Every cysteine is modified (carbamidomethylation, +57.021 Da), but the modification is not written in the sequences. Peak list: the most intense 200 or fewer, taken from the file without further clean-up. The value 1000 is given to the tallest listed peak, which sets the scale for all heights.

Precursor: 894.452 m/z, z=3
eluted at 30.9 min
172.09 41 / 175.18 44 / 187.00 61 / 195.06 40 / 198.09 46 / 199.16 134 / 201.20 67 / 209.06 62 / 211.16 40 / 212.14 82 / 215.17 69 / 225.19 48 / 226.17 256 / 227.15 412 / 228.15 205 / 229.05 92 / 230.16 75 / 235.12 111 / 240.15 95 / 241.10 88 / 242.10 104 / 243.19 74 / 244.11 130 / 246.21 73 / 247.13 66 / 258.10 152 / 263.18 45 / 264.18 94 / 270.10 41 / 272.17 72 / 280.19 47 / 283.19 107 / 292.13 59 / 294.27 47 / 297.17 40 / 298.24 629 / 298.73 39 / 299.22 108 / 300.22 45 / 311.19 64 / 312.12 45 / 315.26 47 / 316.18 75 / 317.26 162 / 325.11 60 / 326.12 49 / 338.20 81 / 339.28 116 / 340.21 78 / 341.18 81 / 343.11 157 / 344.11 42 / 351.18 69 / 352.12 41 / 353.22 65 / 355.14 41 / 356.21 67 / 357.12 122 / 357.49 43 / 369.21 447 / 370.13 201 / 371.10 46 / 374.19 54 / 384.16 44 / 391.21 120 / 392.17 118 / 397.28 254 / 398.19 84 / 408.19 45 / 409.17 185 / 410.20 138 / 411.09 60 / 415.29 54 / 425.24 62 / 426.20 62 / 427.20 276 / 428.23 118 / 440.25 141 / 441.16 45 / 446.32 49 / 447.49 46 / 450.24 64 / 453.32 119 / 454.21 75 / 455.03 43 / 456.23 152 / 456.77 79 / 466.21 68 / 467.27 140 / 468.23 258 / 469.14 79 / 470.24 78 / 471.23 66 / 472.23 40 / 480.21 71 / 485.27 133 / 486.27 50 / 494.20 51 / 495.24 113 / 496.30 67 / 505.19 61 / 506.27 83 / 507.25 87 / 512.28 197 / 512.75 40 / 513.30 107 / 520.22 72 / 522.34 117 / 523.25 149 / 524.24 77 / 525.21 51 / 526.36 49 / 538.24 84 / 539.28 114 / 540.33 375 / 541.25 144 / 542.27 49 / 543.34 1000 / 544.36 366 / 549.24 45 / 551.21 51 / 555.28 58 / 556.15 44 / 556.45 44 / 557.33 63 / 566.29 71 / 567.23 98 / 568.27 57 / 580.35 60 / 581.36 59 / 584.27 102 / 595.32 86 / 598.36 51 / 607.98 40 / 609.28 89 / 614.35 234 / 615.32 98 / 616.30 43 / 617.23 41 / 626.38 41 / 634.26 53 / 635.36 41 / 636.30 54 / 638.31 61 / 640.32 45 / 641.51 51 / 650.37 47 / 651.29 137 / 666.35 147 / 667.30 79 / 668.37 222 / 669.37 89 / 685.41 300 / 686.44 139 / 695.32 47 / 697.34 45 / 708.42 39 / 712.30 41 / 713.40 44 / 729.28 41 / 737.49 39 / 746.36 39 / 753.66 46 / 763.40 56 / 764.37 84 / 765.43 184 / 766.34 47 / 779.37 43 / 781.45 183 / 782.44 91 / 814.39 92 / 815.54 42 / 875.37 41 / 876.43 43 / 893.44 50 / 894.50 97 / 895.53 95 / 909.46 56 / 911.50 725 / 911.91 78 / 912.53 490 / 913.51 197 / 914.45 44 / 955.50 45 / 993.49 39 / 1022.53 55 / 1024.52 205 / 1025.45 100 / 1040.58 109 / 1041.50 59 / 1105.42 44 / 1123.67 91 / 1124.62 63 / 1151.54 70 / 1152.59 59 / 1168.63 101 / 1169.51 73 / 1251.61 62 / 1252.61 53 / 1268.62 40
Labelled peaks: 246.21 y(2); 317.26 y(3); 446.32 y(4); 543.34 y(5); 614.35 y(6); 685.41 y(7); 814.39 y(8); 911.50 y(9); 456.23 y(9)++; 1040.58 y(10); 1168.63 y(11); 427.20 b(5); 540.33 b(6); 668.37 b(7); 781.45 b(8); 909.46 b(9); 1024.52 b(10); 1123.67 b(11); 1251.61 b(12); 409.17 b(5)-H2O; 523.25 b(6)-NH3; 651.29 b(7)-NH3; 764.37 b(8)-NH3; 541.25 b(6) 13C; 544.36 y(5) 13C; 615.32 y(6) 13C; 669.37 b(7) 13C; 686.44 y(7) 13C; 782.44 b(8) 13C; 815.54 y(8) 13C; 1025.45 b(10) 13C; 1041.50 y(10) 13C; 1124.62 b(11) 13C; 1169.51 y(11) 13C; 1252.61 b(12) 13C
Match: SGGPQIQIQDVQYVQEPEAAPEAVK 99%
PTMs: none; Chemical formula: C117H185N31O41; Calculated mass: 2680.3344 Da; Explained intensity: 31%; Cleavages seen: 18 of 24; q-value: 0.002; From protein: Ocp3 (OCP3, B0F9V8); Protein's organism: Chlamydomonas reinhardtii; Neutral mass: 2680.334 Da

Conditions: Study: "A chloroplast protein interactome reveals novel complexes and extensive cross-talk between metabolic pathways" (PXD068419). The sample under study is from Chlamydomonas reinhardtii. Cryo-ground cells, digitonin solubilization, anti-FLAG magnetic bead pull-down with 3xFLAG peptide elution, short SDS-PAGE, in-gel trypsin digestion; nanoLC C18 30-min gradient, Orbitrap Fusion Lumos DDA positive mode, HCD ion-trap MS2. Recorded for this sample: material: cells; genotype: expressing Venus-3xFLAG-tagged chloroplast protein; treatment: anti-FLAG affinity purification; medium: TP medium, air bubbling, 150 umol photons m-2 s-1 light; extract: FLAG pull-down eluate, in-gel tryptic digest. Proteins were digested with trypsin. Note that the instrument was Orbitrap Fusion Lumos. Fragment m/z values are accurate only to about 0.5.